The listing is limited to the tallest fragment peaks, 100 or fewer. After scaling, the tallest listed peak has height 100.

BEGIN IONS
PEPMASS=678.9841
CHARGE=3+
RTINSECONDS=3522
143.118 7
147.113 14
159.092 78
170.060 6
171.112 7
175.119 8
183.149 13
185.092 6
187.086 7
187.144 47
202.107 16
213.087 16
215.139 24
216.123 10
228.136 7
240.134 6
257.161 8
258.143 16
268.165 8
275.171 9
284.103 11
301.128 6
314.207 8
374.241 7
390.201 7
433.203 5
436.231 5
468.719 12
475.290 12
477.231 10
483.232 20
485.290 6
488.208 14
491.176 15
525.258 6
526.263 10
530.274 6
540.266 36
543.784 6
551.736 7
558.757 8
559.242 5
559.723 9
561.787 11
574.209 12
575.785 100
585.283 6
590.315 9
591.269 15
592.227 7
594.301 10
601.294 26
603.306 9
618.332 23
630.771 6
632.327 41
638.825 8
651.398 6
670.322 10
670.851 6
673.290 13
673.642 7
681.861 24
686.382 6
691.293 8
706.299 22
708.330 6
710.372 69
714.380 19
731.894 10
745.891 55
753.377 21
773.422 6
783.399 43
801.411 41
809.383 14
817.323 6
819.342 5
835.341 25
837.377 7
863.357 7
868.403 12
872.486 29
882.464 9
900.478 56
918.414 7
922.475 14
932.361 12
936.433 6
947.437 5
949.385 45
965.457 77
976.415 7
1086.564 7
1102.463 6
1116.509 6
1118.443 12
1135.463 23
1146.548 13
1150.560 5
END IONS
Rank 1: SREDLLSVWNEDNSNEK (confident, 99%)
Modified residues: none
Chemical formula: C84H131N25O34
Share of listed intensity explained: 39%
Backbone bonds with an ion: 12 of 16
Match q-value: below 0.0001
From protein: Eukaryotic translation initiation factor 4E like2 (EIF4E-like2, D7FIH1)
Residues: 155-171
Annotation: y1 (147.113) | imm. W (159.092) | y3-NH3^2 (187.086) | y2-H2O (258.143) | y3 (390.201) | y4 (477.231) | b4 (488.208) | b9^2 (543.784) | y9-NH3^2 (559.723) | y5 (591.269) | b5 (601.294) | a6 (686.382) | y6 (706.299) | b6 (714.380) | b7-H2O (783.399) | b7 (801.411) | y7 (835.341) | a8 (872.486) | b8-H2O (882.464) | b8 (900.478) | y8-NH3 (932.361) | y8 (949.385) | y16-H2O^2 (965.457) | b9 (1086.564) | y9-NH3 (1118.443) | y9 (1135.463)
Likely co-fragmented peptide: TIVAYHEAGHAIVGALM(ox)PDYDTVQK (4+, m/z 679.59): b2 (215.139) | y2 (275.171) | b3 (314.207) | y3 (374.241) | y4 (475.290) | y5 (590.315) | y6 (753.377) | y7 (868.403) | b11 (1150.560)

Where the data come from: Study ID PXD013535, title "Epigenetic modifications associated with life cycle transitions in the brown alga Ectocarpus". Sample organism: Ectocarpus siliculosus. The proteins were cleaved with trypsin. Instrument and fragmentation method: Q Exactive HF-X, HCD.